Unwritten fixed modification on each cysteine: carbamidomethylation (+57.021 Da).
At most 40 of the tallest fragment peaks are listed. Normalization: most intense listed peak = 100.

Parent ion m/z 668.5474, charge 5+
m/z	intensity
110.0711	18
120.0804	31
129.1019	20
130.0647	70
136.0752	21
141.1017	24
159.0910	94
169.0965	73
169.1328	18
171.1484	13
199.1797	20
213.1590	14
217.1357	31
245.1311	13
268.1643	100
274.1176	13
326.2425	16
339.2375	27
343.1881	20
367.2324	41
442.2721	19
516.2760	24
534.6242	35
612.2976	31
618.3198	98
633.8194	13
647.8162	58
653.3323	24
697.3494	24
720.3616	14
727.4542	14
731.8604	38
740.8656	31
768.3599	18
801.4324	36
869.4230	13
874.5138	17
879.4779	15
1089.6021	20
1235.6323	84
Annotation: 268.1643 -> internal-PAV, 618.3198 -> y12²⁺, 159.0910 -> immonium W, 1235.6323 -> y12, 169.0965 -> internal-AP, 647.8162 -> b12²⁺, 367.2324 -> internal-PAVV, 731.8604 -> b14-H2O²⁺, 801.4324 -> y16²⁺, 534.6242 -> y16³⁺, 612.2976 -> b11²⁺, 740.8656 -> b14²⁺, 653.3323 -> y6, 697.3494 -> b13²⁺, 516.2760 -> y5, 141.1017 -> internal-AP-CO, 129.1019 -> y1-H2O, 110.0711 -> immonium H, 768.3599 -> y7, 274.1176 -> internal-SW, 869.4230 -> b16²⁺
Candidates, best first:
* KINNAHTIGCNAVSWAPAVVPGSLIDHPSGQK, probability 90%
Theoretical neutral mass: 3337.6990 Da; Taxon: Homo sapiens; Precursor neutral mass: 3337.701 Da

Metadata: organism=Homo sapiens. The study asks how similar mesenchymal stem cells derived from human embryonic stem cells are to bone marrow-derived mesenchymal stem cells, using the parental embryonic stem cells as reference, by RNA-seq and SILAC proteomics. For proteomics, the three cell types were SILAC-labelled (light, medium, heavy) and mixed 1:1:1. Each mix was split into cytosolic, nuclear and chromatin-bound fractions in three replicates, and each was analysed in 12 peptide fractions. Recorded for this sample: material: cultured cells; method: SILAC triplex (light, medium, heavy), Q Exactive HCD DDA; mixed cell types: embryonic stem cells, embryonic stem cell-derived MSC, bone marrow-derived MSC; extract: cytosolic protein fraction; fraction: 12. Protease for the digest: trypsin. MS2 fragmentation method: HCD.